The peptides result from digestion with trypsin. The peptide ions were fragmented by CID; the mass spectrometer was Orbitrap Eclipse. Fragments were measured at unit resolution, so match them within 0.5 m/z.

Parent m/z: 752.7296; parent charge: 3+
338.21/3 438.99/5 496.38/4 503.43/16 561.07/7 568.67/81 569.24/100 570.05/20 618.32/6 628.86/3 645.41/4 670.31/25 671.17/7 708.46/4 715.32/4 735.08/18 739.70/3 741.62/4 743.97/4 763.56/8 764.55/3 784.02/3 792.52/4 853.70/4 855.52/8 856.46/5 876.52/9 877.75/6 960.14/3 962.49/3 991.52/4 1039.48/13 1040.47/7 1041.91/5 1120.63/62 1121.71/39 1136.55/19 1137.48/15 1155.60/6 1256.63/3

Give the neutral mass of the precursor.
Taking the proton mass 1.00728 off the m/z and then multiplying by 3 gives 2255.167 Da.

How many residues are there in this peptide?
It has 16 residues.

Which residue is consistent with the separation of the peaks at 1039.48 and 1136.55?
The gap comes to 97.07. The residue that fits is proline (P), residue mass 97.05.

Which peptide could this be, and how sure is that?
[TMTpro]-VVPYLDEPPSPLC[Carbamidomethyl]FYR, 99%

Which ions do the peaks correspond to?
338.21 = y2; 503.43 = b2; 569.24 = y9(2+); 645.41 = y4; 763.56 = b4; 764.55 = b4+i; 855.52 = y6; 856.46 = y6+i; 876.52 = b5; 960.14 = b14(2+); 991.52 = b6; 1039.48 = y8; 1040.47 = y8+i; 1120.63 = b7; 1121.71 = b7+i; 1136.55 = y9; 1137.48 = y9+i

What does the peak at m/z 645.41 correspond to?
The signal at m/z 645.41 corresponds to y4, namely the last 4 residues (CFYR), charge 1+.

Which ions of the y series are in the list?
y2, y4, y6, y8 and y9.

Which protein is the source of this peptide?
Bifunctional peptidase and (3S)-lysyl hydroxylase Jmjd7 (Jmjd7, P0C872), residues 28 to 43 (shared; other genes: 1).